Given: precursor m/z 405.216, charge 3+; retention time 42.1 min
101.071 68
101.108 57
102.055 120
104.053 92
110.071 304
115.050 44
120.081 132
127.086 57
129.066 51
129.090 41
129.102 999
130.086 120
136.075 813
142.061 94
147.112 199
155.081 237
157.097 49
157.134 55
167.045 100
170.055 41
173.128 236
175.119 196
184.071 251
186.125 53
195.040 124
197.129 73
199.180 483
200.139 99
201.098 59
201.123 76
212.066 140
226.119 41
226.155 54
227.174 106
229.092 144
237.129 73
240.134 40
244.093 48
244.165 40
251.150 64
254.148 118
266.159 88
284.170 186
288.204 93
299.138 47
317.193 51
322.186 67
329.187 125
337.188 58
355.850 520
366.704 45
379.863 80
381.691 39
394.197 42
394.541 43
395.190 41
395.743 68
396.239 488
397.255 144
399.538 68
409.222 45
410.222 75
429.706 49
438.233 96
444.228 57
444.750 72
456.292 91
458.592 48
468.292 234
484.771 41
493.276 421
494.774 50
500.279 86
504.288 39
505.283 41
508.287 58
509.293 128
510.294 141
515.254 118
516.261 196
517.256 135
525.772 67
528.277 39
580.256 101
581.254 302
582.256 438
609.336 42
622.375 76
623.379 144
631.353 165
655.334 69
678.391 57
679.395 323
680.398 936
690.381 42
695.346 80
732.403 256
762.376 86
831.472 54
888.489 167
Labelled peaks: 147.112 = y_1, 284.170 = y_2, 397.255 = y_3, 468.292 = y_4, 631.353 = y_5, 732.403 = y_6, 366.704 = y_6 2+, 831.472 = y_7, 888.489 = y_8, 444.750 = y_8 2+, 493.276 = y_9 2+, 329.187 = y_9 3+, 229.092 = b_2, 129.102 = y_1-H2O, 130.086 = y_1-NH3, 266.159 = y_2-H2O, 212.066 = b_2-NH3, 201.098 = a_2, 399.538 = prec-NH3 3+, 254.148 = PGV internal, 322.186 = ALH internal, 101.108 = imm(K), 110.071 = imm(H), 136.075 = imm(Y)
Call: NNPGVTYALHK
Chance of being right: 99%
Modifications: none | Elemental formula: C54H84N16O16 | Calculated monoisotopic mass: 1212.6251 Da | Measured neutral mass: 1212.626 Da | Residues the ladder does not order: none

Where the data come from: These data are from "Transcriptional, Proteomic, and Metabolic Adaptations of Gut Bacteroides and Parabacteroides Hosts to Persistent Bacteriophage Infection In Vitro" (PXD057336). Protease used: trypsin. Recorded with HCD fragmentation (instrument: Orbitrap Exploris 480).